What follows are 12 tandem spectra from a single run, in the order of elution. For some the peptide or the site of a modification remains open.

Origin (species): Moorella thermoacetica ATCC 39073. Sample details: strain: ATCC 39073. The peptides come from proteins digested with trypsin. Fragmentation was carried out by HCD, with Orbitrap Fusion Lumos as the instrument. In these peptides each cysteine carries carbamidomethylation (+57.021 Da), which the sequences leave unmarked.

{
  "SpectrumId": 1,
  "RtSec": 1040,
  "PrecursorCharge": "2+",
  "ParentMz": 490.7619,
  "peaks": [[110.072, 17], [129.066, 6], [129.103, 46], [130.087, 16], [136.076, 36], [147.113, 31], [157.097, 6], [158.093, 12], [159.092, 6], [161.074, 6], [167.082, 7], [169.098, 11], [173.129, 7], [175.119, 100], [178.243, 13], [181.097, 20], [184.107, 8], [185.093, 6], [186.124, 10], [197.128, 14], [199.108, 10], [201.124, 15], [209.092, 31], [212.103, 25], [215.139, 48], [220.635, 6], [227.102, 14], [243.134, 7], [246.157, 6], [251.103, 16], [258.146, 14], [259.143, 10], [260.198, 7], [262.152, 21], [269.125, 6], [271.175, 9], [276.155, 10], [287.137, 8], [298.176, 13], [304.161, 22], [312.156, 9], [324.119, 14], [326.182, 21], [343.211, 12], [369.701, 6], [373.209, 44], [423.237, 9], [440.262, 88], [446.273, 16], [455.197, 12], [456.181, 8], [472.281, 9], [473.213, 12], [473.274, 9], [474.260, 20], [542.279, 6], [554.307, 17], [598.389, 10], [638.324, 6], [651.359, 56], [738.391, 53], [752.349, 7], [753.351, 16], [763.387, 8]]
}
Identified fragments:
175.119  y1 +R
246.157  y2 +A
343.211  y3 +P
440.262  y4 +P
220.635  y4^2
554.307  y5 +N
651.359  y6 +P
326.182  y6^2
738.391  y7 +S
369.701  y7^2
243.134  b2 +EI
158.093  y1-NH3
423.237  y4-NH3
312.156  b3-H2O
215.139  a2
157.097  internal-SP-CO
167.082  internal-SP-H2O
169.098  internal-PA
173.129  internal-IS-CO
184.107  internal-PN-CO
185.093  internal-SP
201.124  internal-IS
212.103  internal-PN
298.176  internal-ISP
Shortlist:
#1 EISPNPPAR (almost certain)

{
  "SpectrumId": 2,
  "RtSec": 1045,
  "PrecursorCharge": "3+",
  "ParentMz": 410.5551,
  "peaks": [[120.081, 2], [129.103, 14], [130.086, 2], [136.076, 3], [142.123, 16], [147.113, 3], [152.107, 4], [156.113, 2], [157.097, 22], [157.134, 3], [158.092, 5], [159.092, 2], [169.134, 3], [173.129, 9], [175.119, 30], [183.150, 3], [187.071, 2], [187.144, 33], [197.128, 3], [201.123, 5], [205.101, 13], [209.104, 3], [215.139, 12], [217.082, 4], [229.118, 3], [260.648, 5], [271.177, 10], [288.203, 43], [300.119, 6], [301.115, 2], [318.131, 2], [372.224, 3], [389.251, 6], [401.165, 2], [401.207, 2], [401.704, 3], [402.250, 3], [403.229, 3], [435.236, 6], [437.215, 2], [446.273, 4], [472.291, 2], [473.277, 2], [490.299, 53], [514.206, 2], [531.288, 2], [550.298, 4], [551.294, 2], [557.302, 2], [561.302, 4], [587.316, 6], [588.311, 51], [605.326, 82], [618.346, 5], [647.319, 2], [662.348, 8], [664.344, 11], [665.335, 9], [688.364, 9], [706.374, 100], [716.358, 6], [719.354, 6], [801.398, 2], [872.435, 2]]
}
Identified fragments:
175.119  y1 +R
288.203  y2 +I
403.229  y3 +D
550.298  y4 +F
664.344  y5 +N
801.398  y6 +H
401.207  y6^2
872.435  y7 +A
158.092  y1-NH3
271.177  y2-NH3
647.319  y5-NH3
120.081  immonium F
Shortlist:
#1 KVEAHNFDIR via the M+1 peak (almost certain)

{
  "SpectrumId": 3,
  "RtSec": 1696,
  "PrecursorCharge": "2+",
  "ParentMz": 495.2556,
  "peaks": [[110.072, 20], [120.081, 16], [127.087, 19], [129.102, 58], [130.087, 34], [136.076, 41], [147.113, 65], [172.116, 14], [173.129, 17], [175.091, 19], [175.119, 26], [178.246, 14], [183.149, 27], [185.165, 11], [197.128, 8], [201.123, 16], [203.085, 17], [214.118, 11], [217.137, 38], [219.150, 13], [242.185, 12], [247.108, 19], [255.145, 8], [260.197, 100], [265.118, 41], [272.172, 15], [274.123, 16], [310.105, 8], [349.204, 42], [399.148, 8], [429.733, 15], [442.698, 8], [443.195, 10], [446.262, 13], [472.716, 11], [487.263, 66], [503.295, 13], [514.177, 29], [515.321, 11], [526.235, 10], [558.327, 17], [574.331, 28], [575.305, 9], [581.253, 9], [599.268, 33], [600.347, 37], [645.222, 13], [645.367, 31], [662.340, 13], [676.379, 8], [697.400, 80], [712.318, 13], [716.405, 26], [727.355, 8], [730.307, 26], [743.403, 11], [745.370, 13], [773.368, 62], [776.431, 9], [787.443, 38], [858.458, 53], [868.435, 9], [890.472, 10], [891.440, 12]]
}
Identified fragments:
147.113  y1 +K
260.197  y2 +I
446.262  y4 +AD
575.305  y5 +E
662.340  y6 +S
745.370  y7 +T(-h2o)
858.458  y8 +I
429.733  y8^2
730.307  b7
129.102  y1-H2O
130.087  y1-NH3
242.185  y2-H2O
526.235  b5-H2O
217.137  a2
Shortlist:
#1 MIT(-h2o)SEADIK (highly likely)

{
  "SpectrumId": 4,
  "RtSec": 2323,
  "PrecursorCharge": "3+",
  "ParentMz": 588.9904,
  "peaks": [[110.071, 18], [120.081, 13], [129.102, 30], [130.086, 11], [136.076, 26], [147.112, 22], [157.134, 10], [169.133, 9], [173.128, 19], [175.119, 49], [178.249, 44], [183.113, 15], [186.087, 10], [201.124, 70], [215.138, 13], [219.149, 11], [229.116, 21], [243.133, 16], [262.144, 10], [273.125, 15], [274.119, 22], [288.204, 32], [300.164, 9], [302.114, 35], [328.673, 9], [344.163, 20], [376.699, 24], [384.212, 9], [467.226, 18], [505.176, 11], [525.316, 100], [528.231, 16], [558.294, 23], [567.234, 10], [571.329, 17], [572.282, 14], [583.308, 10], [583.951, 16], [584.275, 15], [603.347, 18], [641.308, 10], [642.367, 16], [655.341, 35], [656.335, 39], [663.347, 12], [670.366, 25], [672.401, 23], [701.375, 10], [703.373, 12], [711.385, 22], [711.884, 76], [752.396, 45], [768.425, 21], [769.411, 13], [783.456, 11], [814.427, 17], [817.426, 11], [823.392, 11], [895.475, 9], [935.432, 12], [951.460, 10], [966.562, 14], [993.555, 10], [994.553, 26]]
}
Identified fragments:
147.112  y1 +K
262.144  y2 +D
558.294  y5 +PAQ
655.341  y6 +P
752.396  y7 +P
376.699  y7^2
711.385  y13^2
229.116  b2 +EV
603.347  b11^2
129.102  y1-H2O
130.086  y1-NH3
895.475  b8-NH3
993.555  b9-H2O
994.553  b9-NH3
201.124  a2
670.366  internal-PGRPYV
136.076  immonium Y
711.884  y13^2 iso1
Shortlist:
#1 EVLPGRPYVPPPAQDK via the M+2 peak (highly likely)

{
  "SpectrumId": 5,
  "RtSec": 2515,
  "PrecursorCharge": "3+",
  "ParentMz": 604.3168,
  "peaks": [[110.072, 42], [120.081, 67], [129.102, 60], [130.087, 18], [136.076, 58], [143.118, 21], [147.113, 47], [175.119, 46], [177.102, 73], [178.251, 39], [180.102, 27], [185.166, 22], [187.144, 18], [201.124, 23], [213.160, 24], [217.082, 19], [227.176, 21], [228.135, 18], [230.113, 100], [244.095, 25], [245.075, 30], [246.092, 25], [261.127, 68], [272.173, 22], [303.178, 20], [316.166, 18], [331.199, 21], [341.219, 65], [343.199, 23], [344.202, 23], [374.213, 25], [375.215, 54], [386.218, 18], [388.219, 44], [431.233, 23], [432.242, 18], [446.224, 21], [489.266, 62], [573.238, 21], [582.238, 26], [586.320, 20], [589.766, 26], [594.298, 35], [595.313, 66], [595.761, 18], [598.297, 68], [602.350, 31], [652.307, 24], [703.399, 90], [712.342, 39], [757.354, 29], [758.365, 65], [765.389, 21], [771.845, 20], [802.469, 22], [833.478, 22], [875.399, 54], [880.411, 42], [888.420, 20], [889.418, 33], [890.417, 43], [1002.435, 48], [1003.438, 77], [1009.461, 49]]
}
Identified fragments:
147.113  y1 +K
331.199  y3 +PS
388.219  y4 +G
489.266  y5 +T
602.350  y6 +I
703.399  y7 +T
802.469  y8 +V
652.307  b7
765.389  b8 +L
880.411  b9 +D
1009.461  b10 +E
129.102  y1-H2O
130.087  y1-NH3
343.199  y7-H2O^2
375.215  b4-H2O
110.072  immonium H
Shortlist:
#1 VVHGSDGLDEVTITGPSK (highly likely)

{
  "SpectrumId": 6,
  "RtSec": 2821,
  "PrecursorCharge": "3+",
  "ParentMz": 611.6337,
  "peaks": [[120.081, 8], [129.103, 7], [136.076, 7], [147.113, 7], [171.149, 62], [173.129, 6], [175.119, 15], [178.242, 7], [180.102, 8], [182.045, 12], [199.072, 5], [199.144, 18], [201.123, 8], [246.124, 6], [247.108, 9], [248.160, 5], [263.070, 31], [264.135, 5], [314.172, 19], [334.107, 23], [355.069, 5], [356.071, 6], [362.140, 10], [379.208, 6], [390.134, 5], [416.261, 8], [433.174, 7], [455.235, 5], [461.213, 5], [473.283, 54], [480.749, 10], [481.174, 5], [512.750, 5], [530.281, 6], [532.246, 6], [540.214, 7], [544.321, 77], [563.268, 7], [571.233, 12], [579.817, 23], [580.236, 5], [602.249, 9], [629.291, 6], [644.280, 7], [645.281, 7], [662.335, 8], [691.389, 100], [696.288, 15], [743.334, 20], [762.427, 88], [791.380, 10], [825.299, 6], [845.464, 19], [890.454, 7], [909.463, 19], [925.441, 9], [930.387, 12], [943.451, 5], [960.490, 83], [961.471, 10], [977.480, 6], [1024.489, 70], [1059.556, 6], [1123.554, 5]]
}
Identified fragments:
147.113  y1 +K
563.268  y5
662.335  y6 +V
791.380  y7 +E
890.454  y8 +V
977.480  y9 +S
629.291  b5
743.334  b6 +N
943.451  b8 +LS
129.103  y1-H2O
201.123  y2-NH3
925.441  b8-H2O
Shortlist:
#1 RLEDN(deam)NLSVEVTDEAK (highly likely)
#2 RLEDNN(deam)LSVEVTDEAK (less likely)

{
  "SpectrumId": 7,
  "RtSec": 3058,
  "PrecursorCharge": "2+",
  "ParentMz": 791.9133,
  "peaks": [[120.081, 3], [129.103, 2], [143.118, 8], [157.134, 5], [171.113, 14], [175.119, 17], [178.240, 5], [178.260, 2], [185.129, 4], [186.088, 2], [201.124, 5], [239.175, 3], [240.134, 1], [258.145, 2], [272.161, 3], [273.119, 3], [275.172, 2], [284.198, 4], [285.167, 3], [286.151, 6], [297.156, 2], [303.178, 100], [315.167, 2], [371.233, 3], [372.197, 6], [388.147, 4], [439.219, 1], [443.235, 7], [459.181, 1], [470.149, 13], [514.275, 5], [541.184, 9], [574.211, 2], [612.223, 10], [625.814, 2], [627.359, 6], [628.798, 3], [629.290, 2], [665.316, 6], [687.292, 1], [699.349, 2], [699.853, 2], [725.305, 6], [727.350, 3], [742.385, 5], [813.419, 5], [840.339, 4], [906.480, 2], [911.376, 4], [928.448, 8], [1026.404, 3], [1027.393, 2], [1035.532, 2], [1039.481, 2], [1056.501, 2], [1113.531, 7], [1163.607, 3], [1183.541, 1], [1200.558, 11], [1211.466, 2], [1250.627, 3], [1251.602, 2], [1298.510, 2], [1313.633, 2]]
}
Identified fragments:
439.219  y3 +YEK
665.316  y5 +PE
906.480  y7 +LK
1035.532  y8 +E
1163.607  y10 +GA
1250.627  y11 +S
625.814  y11^2
699.349  y12^2 +F
185.129  b2 +LA
129.103  y1-H2O
258.145  y2-H2O
157.134  a2
120.081  immonium F
699.853  y12^2 iso1
Shortlist:
#1 LAFSGAELKPEYEK via the M+1 peak (highly likely)

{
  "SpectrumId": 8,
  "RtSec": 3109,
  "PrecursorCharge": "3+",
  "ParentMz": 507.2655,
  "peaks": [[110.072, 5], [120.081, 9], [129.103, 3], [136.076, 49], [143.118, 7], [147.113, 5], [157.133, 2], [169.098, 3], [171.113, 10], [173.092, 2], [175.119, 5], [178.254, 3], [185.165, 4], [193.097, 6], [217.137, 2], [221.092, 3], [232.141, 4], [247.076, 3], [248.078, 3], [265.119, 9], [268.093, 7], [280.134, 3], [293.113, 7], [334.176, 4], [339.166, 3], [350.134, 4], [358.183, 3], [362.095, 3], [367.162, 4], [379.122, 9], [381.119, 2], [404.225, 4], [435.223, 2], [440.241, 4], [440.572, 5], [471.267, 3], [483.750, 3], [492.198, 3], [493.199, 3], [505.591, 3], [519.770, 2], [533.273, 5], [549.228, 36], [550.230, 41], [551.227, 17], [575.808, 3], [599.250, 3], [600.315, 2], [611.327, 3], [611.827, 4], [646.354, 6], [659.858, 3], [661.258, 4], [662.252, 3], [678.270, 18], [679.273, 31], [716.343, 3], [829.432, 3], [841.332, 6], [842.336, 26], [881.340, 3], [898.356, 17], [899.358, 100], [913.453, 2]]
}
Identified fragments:
175.119  y1 +R
232.141  y2 +G
716.343  y6
829.432  y7 +L
483.750  y8^2 +H
575.808  y10^2 +LA
611.327  y11^2 +A
659.858  y12^2 +P
440.241  y12^3
173.092  a2
110.072  immonium H
120.081  immonium F
440.572  y12^3 iso1
611.827  y11^2 iso1
Shortlist:
#1 EAPALAHLEAHFGR via the M+1 peak (more likely than not)

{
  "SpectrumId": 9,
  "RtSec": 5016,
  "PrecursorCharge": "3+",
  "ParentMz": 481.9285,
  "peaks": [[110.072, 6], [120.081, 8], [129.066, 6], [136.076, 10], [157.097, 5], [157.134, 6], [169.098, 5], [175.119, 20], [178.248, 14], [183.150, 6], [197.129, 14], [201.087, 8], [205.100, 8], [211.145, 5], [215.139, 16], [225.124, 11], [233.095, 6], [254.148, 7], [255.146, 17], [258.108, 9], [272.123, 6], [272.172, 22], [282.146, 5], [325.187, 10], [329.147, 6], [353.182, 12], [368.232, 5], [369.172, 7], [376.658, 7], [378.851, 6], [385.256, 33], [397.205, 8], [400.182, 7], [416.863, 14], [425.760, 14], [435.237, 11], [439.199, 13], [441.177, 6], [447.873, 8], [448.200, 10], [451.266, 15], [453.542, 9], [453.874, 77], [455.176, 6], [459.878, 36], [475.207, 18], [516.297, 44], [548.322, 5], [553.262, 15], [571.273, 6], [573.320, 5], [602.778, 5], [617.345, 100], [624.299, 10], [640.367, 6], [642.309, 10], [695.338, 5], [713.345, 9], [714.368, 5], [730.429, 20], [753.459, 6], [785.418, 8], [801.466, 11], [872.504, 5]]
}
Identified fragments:
175.119  y1 +R
272.172  y2 +P
385.256  y3 +L
516.297  y4 +M
617.345  y5 +T
730.429  y6 +I
801.466  y7 +A
872.504  y8 +A
571.273  b6
642.309  b7 +A
713.345  b8 +A
255.146  y2-NH3
368.232  y3-NH3
225.124  b2-H2O
282.146  b3-H2O
353.182  b4-H2O
553.262  b6-H2O
624.299  b7-H2O
695.338  b8-H2O
215.139  a2
129.066  internal-GA
183.150  internal-LP-CO
201.087  internal-AE
205.100  internal-TM-CO
211.145  internal-LP
233.095  internal-TM
258.108  internal-GAE
272.123  internal-AEA
329.147  internal-GAEA
Shortlist:
#1 ELGAEAAAITMLPR via the M+1 peak (almost certain)

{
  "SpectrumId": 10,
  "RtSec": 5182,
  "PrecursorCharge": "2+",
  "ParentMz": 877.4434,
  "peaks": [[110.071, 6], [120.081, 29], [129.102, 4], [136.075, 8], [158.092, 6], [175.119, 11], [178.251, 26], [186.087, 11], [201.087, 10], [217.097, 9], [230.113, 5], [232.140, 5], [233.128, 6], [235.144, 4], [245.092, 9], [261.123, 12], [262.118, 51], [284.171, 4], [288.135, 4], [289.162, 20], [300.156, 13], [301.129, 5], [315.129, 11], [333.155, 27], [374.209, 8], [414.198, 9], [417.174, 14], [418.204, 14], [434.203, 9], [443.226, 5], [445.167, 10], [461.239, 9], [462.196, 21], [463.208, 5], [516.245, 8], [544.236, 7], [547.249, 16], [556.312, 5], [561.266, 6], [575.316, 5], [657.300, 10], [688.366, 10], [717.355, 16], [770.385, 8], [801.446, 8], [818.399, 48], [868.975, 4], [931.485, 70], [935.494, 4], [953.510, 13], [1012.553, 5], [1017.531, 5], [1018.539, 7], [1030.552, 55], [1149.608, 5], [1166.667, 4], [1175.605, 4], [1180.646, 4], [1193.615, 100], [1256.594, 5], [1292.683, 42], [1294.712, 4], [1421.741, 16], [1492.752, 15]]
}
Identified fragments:
175.119  y1 +R
232.140  y2 +G
289.162  y3 +G
418.204  y4 +E
547.249  y5 +E
717.355  y6 +K(ac)
818.399  y7 +T
931.485  y8 +L
1030.552  y9 +V
1193.615  y10 +Y
1292.683  y11 +V
1492.752  y13 +AE
262.118  b2 +FN
333.155  b3 +A
462.196  b4 +E
561.266  b5 +V
158.092  y1-NH3
1175.605  y10-H2O
245.092  b2-NH3
445.167  b4-NH3
544.236  b5-NH3
434.203  a4
186.087  internal-NA
201.087  internal-AE
300.156  internal-K(ac)E
315.129  internal-NAE
414.198  internal-NAEV
120.081  immonium F
136.075  immonium Y
Shortlist:
#1 FNAEVYVLTK(ac)EEGGR (highly likely)

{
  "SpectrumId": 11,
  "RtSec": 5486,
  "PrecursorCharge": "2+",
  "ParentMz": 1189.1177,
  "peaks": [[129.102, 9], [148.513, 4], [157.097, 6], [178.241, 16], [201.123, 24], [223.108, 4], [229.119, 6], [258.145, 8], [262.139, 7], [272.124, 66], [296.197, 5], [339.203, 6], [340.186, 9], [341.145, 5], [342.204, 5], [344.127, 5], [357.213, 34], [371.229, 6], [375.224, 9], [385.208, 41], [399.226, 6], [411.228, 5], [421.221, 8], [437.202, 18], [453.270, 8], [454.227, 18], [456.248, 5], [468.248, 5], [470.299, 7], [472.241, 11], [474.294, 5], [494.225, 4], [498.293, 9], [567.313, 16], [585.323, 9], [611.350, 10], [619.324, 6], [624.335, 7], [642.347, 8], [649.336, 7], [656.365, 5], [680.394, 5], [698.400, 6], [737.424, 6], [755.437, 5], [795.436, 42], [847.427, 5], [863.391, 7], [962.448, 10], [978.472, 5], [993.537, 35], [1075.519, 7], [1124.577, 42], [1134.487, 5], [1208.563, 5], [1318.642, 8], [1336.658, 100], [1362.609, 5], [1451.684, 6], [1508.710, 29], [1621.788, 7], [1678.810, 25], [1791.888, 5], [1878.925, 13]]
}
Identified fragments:
262.139  y2 +DK
375.224  y3 +I
474.294  y4 +V
611.350  y5 +H
795.436  y7 +PS
993.537  y9 +PT
1124.577  y10 +M
1336.658  y12 +PD
1451.684  y13 +D
1508.710  y14 +G
1621.788  y15 +I
1791.888  y17 +LG
1878.925  y18 +S
157.097  b2 +GV
272.124  b3 +D
385.208  b4 +I
498.293  b5 +I
585.323  b6 +S
755.437  b8 +LG
357.213  y3-H2O
1318.642  y12-H2O
567.313  b6-H2O
680.394  b7-H2O
737.424  b8-H2O
129.102  a2
470.299  a5
201.123  internal-IS
229.119  internal-DI
258.145  internal-SLG
342.204  internal-DII
344.127  internal-PDM
371.229  internal-ISLG
421.221  internal-PSHV
619.324  internal-PTPSHV
Shortlist:
#1 GVDIISLGIGDPDMPTPSHVIDK via the M+1 peak (almost certain)

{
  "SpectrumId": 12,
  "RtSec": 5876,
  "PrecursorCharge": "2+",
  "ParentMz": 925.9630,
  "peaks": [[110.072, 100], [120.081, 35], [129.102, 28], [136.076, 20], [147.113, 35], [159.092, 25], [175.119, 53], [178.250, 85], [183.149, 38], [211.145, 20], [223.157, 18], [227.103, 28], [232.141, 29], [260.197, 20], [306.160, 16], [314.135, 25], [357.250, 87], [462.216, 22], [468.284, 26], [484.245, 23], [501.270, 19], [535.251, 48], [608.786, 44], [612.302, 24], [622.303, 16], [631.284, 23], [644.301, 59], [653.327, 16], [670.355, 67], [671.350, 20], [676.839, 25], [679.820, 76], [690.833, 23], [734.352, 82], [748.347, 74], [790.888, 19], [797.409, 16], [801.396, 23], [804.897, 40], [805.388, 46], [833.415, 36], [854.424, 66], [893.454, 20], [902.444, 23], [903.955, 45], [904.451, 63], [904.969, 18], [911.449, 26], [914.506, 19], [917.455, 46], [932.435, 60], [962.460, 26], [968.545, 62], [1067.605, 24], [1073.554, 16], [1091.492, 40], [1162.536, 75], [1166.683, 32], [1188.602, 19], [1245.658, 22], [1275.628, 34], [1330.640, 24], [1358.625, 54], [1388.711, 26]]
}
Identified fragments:
175.119  y1 +R
670.355  y6
833.415  y7 +Y
962.460  y8 +E
1091.492  y9 +E
1162.536  y10 +A
1275.628  y11 +L
1388.711  y12 +L
462.216  b3 +WFQ
653.327  y6-NH3
671.350  b5-NH3
306.160  a2
120.081  immonium F
136.076  immonium Y
159.092  immonium W
Shortlist:
#1 WFQLLAEEYPPETAR via the M+1 peak (almost certain)